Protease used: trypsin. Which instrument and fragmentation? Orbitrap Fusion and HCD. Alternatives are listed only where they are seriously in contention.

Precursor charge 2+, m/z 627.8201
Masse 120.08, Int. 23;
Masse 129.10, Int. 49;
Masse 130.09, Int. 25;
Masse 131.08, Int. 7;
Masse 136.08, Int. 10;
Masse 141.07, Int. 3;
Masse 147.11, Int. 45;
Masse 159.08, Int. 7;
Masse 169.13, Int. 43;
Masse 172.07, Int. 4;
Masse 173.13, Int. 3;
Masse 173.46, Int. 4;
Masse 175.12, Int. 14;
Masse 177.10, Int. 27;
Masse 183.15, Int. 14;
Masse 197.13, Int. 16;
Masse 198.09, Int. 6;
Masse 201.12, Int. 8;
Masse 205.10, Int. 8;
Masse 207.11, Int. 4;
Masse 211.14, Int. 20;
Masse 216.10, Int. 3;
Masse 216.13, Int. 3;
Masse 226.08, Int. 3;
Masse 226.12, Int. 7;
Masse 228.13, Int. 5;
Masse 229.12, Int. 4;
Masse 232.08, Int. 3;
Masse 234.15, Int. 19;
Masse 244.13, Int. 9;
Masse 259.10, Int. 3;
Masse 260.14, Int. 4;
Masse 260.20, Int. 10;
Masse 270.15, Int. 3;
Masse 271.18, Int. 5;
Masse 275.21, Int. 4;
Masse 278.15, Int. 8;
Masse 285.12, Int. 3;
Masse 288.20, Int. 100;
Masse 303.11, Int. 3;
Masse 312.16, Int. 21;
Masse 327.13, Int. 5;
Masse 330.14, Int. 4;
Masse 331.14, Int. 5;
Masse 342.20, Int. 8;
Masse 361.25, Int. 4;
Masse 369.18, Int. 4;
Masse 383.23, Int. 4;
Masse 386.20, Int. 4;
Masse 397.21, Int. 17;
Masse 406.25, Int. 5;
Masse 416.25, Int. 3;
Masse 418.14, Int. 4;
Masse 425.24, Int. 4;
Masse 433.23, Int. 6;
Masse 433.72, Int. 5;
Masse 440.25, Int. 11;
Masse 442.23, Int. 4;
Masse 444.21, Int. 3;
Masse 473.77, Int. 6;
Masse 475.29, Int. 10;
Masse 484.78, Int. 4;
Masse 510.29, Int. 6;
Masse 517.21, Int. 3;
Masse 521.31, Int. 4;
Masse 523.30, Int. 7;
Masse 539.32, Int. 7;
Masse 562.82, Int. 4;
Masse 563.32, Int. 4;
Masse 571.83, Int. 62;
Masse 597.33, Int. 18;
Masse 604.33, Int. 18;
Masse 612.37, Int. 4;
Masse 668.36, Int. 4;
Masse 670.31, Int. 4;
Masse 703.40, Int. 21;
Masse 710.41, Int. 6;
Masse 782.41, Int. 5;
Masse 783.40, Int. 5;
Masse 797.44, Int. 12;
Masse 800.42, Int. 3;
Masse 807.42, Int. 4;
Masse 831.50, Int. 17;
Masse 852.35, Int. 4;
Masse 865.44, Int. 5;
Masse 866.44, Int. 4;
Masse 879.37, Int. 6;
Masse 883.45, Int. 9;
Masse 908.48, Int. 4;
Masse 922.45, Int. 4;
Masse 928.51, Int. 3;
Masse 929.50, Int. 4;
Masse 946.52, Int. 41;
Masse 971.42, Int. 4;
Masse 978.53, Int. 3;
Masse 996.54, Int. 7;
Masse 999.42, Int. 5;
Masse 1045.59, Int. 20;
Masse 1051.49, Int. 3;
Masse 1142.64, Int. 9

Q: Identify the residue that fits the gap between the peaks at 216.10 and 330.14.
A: They sit 114.04 apart, and that matches asparagine (N) (residue mass 114.04).

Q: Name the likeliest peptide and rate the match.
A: {"ASGNQSISLYSK": "high, 99%"}

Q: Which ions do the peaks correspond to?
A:
| m/z | ion |
|---|---|
| 129.10 | y1-H2O+ |
| 130.09 | y1-NH3+ |
| 131.08 | a2+ |
| 136.08 | Imm-Y |
| 141.07 | b2-H2O+ |
| 147.11 | y1+ |
| 159.08 | b2+ |
| 198.09 | b3-H2O+ |
| 216.10 | b3+ |
| 216.13 | y2-H2O+ |
| 234.15 | y2+ |
| 330.14 | b4+ |
| 397.21 | y3+ |
| 510.29 | y4+ |
| 597.33 | y5+ |
| 710.41 | y6+ |
| 797.44 | y7+ |
| 908.48 | y8-NH3+ |
Looks chimeric with: IPVDKVENTIK/2 at m/z 628.37, with b2+ 211.14, y2+ 260.20, y3+ 361.25, b4+ 425.24, y4+ 475.29, y5+ 604.33, y6+ 703.40, y7+ 831.50, y8+ 946.52, b9+ 996.54, y9+ 1045.59, y10+ 1142.64